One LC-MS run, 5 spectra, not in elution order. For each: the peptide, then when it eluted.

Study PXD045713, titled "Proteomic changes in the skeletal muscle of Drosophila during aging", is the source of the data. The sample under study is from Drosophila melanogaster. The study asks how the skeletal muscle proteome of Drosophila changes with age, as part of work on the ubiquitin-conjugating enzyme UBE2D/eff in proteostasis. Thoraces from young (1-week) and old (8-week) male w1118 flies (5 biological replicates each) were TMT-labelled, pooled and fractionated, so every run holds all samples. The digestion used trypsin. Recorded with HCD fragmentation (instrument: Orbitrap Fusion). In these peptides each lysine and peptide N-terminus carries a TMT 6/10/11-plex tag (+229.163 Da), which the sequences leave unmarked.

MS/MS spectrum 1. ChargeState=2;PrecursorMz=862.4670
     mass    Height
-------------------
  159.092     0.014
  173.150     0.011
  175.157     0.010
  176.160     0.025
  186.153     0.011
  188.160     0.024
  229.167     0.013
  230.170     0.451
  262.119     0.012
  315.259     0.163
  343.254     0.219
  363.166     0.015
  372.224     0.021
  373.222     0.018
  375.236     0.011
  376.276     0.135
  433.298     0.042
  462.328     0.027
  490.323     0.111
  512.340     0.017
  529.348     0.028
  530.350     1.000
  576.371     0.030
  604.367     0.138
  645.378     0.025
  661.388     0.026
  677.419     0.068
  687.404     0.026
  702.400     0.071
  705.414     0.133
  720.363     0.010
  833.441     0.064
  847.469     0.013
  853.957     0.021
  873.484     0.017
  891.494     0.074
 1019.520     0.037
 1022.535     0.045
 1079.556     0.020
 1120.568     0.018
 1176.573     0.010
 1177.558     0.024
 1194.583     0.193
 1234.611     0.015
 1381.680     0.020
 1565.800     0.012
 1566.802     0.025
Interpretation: IFNTWMGDPGK
Posterior probability: 99%
Interpreted peaks: immonium W = 159.09 | cleaved tag = 230.17 | int(FN) = 262.12 | a1 = 315.26 | b1 = 343.25 | int(FNT) = 363.17 | y1 = 376.28 | y2 = 433.30 | a2 = 462.33 | b2 = 490.32 | y3-18 = 512.34 | y3 = 530.35 | a3 = 576.37 | b3 = 604.37 | y4 = 645.38 | a4 = 677.42 | b4-18 = 687.40 | y5 = 702.40 | b4 = 705.41 | y6 = 833.44 | precursor-17^2+ = 853.96 | b5-18 = 873.48 | b5 = 891.49 | y7 = 1019.52 | b6 = 1022.54 | b7 = 1079.56 | y8 = 1120.57 | b8-18 = 1176.57 | b8-17 = 1177.56 | b8 = 1194.58 | y9 = 1234.61 | y10 = 1381.68
RT: 97.7 min

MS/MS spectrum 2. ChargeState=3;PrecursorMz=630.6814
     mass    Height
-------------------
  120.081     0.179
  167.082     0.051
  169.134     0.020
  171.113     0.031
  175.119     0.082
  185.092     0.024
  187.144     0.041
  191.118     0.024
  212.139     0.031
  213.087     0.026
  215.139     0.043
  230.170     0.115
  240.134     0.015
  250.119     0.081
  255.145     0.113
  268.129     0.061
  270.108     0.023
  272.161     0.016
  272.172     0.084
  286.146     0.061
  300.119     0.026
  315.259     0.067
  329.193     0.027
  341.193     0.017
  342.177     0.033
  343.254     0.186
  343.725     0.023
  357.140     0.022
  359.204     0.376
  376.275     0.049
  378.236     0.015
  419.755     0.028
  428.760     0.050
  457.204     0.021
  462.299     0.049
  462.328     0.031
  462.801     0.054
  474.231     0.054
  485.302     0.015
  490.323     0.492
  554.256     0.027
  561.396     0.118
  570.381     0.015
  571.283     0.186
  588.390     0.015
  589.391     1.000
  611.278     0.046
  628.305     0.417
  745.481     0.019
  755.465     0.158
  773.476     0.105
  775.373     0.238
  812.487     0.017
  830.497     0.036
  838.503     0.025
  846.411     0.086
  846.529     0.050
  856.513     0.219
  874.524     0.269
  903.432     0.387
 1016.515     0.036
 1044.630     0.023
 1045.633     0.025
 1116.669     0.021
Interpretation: IFVPSTIGAFGPDSPR
Posterior probability: 99%
Interpreted peaks: immonium F = 120.08 | int(PS-18) = 167.08 | int(IG) = 171.11 | y1 = 175.12 | int(PS) = 185.09 | int(TI-28) = 187.14 | int(PD) = 213.09 | int(TI) = 215.14 | cleaved tag = 230.17 | y2-17 = 255.15 | int(GPD) = 270.11 | int(TIG) = 272.16 | y2 = 272.17 | y5^2+ = 286.15 | int(PDS) = 300.12 | a1 = 315.26 | y3-18 = 341.19 | y3-17 = 342.18 | b1 = 343.25 | int(GPDS) = 357.14 | y3 = 359.20 | y4-17 = 457.20 | a2 = 462.33 | y4 = 474.23 | b2 = 490.32 | y5-17 = 554.26 | a3 = 561.40 | y5 = 571.28 | b3 = 589.39 | y6-17 = 611.28 | y6 = 628.31 | a5 = 745.48 | b5-18 = 755.47 | b5 = 773.48 | y7 = 775.37 | y8 = 846.41 | a6 = 846.53 | b6-18 = 856.51 | b6 = 874.52 | y9 = 903.43 | y10 = 1016.52 | b8 = 1044.63 | b8 isotope = 1045.63
RT: 107.3 min

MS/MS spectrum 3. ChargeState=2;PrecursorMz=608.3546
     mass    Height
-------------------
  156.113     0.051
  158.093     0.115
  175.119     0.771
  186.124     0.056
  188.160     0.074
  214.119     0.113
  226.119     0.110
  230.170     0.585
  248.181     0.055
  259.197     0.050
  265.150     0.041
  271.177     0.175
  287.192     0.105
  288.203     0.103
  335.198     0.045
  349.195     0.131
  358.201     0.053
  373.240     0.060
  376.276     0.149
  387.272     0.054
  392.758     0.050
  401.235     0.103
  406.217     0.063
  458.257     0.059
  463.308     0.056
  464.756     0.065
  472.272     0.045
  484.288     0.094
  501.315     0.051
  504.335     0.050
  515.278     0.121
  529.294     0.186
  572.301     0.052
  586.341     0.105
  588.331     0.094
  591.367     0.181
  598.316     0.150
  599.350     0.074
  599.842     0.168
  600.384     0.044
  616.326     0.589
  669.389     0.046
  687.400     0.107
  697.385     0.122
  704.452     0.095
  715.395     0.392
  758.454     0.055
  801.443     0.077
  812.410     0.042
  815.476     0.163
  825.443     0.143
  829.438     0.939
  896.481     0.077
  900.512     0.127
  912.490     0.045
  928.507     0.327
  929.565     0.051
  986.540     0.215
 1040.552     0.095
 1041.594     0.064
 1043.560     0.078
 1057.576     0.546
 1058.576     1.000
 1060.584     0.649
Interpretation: GNGGTVNVLR
Posterior probability: 99%
Interpreted peaks: y1-17 = 158.09 | y1 = 175.12 | int(VN-28) = 186.12 | int(VN) = 214.12 | cleaved tag = 230.17 | a1 = 259.20 | y2-17 = 271.18 | b1 = 287.19 | y2 = 288.20 | a2 = 373.24 | y3 = 387.27 | b2 = 401.24 | b3 = 458.26 | y4-17 = 484.29 | y4 = 501.32 | b4 = 515.28 | a5 = 588.33 | b5-18 = 598.32 | precursor-18^2+ = 599.35 | precursor-17^2+ = 599.84 | y5 = 600.38 | b5 = 616.33 | a6 = 687.40 | b6-18 = 697.39 | b6 = 715.40 | y7 = 758.45 | a7 = 801.44 | b7-17 = 812.41 | y8 = 815.48 | b7 = 829.44 | a8 = 900.51 | y9-17 = 912.49 | b8 = 928.51 | b9 = 1041.59
RT: 35.4 min

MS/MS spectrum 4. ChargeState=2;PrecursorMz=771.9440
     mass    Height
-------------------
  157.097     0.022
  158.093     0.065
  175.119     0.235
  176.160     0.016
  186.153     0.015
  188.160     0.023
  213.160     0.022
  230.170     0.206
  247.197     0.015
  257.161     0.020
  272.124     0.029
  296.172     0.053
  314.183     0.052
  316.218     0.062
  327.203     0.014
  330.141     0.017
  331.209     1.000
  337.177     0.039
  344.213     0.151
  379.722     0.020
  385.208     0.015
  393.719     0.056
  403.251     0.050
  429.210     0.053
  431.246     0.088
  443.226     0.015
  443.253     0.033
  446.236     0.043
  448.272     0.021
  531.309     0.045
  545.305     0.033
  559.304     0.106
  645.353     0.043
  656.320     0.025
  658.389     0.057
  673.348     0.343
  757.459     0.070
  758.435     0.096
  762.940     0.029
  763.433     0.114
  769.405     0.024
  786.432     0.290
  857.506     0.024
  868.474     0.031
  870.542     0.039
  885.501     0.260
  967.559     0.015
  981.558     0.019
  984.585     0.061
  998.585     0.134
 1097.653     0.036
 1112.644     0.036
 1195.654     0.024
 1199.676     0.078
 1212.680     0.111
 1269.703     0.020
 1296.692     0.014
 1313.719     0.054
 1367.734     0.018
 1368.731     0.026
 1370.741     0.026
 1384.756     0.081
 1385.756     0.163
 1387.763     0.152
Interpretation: NSQNIVLVDGVR
Posterior probability: 99%
Interpreted peaks: int(GV) = 157.10 | y1-17 = 158.09 | y1 = 175.12 | int(IV) = 213.16 | cleaved tag = 230.17 | y2-17 = 257.16 | int(VDG) = 272.12 | y3-17 = 314.18 | a1 = 316.22 | int(NIV) = 327.20 | int(SQN) = 330.14 | y3 = 331.21 | b1 = 344.21 | int(LVDG) = 385.21 | a2 = 403.25 | y4-17 = 429.21 | b2 = 431.25 | int(SQNI) = 443.23 | y4 = 446.24 | a3 = 531.31 | y5 = 545.31 | b3 = 559.30 | a4 = 645.35 | b4-17 = 656.32 | y6 = 658.39 | b4 = 673.35 | y7 = 757.46 | a5 = 758.44 | precursor-18^2+ = 762.94 | precursor-17^2+ = 763.43 | b5-17 = 769.41 | b5 = 786.43 | a6 = 857.51 | b6-17 = 868.47 | y8 = 870.54 | b6 = 885.50 | y9-17 = 967.56 | b7-17 = 981.56 | y9 = 984.59 | b7 = 998.59 | b8 = 1097.65 | y10 = 1112.64 | b9-17 = 1195.65 | y11 = 1199.68 | b9 = 1212.68 | b10 = 1269.70
RT: 54.3 min

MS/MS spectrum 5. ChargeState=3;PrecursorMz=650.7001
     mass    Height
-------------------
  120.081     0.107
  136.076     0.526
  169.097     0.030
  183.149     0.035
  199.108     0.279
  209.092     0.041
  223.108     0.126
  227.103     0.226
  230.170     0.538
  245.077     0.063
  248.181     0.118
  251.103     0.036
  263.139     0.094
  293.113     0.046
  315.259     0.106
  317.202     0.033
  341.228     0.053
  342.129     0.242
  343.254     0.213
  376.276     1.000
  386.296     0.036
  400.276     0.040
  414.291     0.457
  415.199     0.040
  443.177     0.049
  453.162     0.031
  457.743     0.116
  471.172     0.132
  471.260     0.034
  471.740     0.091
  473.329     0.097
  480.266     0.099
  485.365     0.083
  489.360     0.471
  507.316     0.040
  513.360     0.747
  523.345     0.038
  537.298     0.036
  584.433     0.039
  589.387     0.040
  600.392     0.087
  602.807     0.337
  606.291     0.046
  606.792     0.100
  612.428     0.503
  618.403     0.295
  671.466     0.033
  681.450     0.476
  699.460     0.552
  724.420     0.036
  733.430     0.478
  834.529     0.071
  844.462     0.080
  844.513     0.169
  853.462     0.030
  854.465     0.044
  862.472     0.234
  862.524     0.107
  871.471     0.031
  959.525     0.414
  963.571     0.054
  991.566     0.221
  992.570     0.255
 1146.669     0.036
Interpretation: IAVVSYEPEDEIK
Posterior probability: 99%
Interpreted peaks: immonium Y = 136.08 | int(EP-28) = 199.11 | int(EP-18) = 209.09 | int(SY-28) = 223.11 | int(EP) = 227.10 | cleaved tag = 230.17 | int(ED) = 245.08 | int(SY) = 251.10 | int(YE) = 293.11 | a1 = 315.26 | int(PED) = 342.13 | b1 = 343.25 | y1 = 376.28 | a2 = 386.30 | b2 = 414.29 | int(EPED) = 471.17 | y6-18^2+ = 471.26 | y6^2+ = 480.27 | a3 = 485.37 | y2 = 489.36 | b3 = 513.36 | a4 = 584.43 | y3-18 = 600.39 | b4 = 612.43 | y3 = 618.40 | a5 = 671.47 | b5-18 = 681.45 | b5 = 699.46 | y4 = 733.43 | a6 = 834.53 | y5-18 = 844.46 | b6-18 = 844.51 | y5 = 862.47 | b6 = 862.52 | y6 = 959.53 | a7 = 963.57 | b7 = 991.57 | b7 isotope = 992.57
RT: 80.4 min